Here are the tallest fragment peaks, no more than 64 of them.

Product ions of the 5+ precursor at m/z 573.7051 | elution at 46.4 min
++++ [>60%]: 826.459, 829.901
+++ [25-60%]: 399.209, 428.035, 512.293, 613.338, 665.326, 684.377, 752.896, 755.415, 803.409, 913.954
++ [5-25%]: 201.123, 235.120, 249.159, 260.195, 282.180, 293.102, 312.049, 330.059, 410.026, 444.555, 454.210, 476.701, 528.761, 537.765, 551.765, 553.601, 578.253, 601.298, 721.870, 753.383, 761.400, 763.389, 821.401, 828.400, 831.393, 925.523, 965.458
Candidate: ERYELHHHVQITDPAIVAAATLSHR
Reliability: 0.99
Next best: n/a
Chemical formula: C126H198N40O37
Theoretical neutral mass: 2863.4842 Da
Error: +1.7 ppm
Explained intensity: 65%
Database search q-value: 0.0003
Precursor neutral mass: 2863.489 Da
Ion assignments:
- 201.123: internal-LS
- 282.180: internal-PAI
- 399.209: y3
- 512.293: y4
- 551.765: b8²⁺
- 553.601: b13³⁺
- 578.253: b4
- 601.298: b9²⁺
- 613.338: y5
- 665.326: b10²⁺
- 684.377: y6
- 721.870: b11²⁺
- 755.415: y7
- 763.389: b12-H2O²⁺
- 821.401: b13-NH3²⁺
- 826.459: y8
- 828.400: b6
- 829.901: b13²⁺
- 913.954: b15²⁺
- 925.523: y9
- 965.458: b7

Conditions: The sample originates from Klebsiella pneumoniae. The sample: extract: phosphopeptide enrichment. The digestion used trypsin. Data were collected on TripleTOF 5600.